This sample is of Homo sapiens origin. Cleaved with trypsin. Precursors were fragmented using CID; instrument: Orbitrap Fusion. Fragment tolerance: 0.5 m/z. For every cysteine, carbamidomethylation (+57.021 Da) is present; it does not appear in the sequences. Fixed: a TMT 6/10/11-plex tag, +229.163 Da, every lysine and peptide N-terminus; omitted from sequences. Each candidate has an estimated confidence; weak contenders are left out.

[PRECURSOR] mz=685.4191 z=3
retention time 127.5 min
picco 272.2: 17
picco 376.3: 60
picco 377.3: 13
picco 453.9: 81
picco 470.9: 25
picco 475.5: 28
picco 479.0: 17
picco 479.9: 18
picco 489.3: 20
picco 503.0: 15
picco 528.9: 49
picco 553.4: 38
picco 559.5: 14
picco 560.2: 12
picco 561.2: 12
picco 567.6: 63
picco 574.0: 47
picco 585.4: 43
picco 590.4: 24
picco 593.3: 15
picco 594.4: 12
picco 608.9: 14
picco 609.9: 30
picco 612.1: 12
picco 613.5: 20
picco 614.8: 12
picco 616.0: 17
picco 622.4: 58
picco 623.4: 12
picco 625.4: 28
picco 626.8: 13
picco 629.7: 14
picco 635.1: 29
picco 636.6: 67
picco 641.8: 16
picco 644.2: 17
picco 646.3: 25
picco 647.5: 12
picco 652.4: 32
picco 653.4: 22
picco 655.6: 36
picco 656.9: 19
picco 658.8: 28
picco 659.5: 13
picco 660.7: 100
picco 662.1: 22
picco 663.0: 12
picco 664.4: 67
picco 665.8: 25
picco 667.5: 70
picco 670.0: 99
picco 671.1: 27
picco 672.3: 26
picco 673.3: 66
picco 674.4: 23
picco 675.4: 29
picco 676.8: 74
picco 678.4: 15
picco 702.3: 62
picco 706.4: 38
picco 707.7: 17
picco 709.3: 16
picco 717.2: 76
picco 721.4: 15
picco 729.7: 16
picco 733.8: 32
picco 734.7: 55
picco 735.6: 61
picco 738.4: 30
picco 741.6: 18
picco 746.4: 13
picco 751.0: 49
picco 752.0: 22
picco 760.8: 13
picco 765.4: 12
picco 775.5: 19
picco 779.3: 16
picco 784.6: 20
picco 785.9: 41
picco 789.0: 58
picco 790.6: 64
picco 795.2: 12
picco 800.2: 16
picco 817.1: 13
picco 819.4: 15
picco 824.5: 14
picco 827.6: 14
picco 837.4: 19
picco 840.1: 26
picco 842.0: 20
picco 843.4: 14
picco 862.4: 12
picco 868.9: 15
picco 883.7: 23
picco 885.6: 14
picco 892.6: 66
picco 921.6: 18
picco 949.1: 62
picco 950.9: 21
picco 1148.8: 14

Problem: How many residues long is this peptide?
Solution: The peptide is 11 residues long.

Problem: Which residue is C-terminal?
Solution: Lysine, i.e. K.

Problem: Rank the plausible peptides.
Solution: GKFDVQWIFVK
Assignment confidence: 0.99
Not ruled out: none

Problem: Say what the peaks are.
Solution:
376.3	y1
377.3	y1 iso1
453.9	b4++
475.5	y2
567.6	b6++
622.4	y3
623.4	y3 iso1
660.7	b7++
717.2	b8++
735.6	y4
790.6	b9++
840.1	b10++
921.6	y5
1148.8	y7

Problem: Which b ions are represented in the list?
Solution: b4, b6, b7, b8, b9 and b10.

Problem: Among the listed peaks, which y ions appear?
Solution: y1, y2, y3, y4, y5 and y7.